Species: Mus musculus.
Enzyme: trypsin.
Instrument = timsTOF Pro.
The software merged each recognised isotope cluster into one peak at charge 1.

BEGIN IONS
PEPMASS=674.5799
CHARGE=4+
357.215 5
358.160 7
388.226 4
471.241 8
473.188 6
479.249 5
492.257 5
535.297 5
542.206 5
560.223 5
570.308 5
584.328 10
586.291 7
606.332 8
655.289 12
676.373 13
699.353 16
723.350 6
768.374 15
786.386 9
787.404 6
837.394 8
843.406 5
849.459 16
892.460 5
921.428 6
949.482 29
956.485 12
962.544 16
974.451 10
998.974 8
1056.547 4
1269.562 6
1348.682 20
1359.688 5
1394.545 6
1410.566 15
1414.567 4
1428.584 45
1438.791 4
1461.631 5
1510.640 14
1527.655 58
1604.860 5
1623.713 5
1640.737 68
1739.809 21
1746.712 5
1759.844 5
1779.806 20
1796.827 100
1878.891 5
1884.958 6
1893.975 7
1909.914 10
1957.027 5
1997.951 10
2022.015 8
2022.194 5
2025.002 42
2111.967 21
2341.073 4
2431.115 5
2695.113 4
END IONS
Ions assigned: 586.291 is y5; 723.350 is y6 +H; 837.394 is y7 +N; 974.451 is y8 +H; 1428.584 is y11 +C(+57.02)YM; 1527.655 is y12 +V; 1640.737 is y13 +L; 1739.809 is y14 +V; 1796.827 is y15 +G; 1909.914 is y16 +L; 998.974 is y17++ +S; 2111.967 is y18 +D; 471.241 is b4; 584.328 is b5 +L; 699.353 is b6 +D; 786.386 is b7 +S; 956.485 is b9 +LG; 1410.566 is y11-H2O; 1623.713 is y13-NH3; 1779.806 is y15-NH3; 768.374 is b7-H2O; 2431.115 is b21-NH3; 357.215 is SLGV internal; 358.160 is LED internal; 473.188 is EDLD internal
Match: ILEDLDSLGVLVC(+57.02)YMHNHNHSTK (firm)
Formula: C116H183N33O37S2 | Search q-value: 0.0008 | Protein match: Acyl-coenzyme A thioesterase 9, mitochondrial (Acot9, Q9R0X4) | Protein's organism: Mus musculus | Precursor neutral mass: 2694.290 Da | Residues the ladder does not order: I1-D4, C13-M15, N19-K23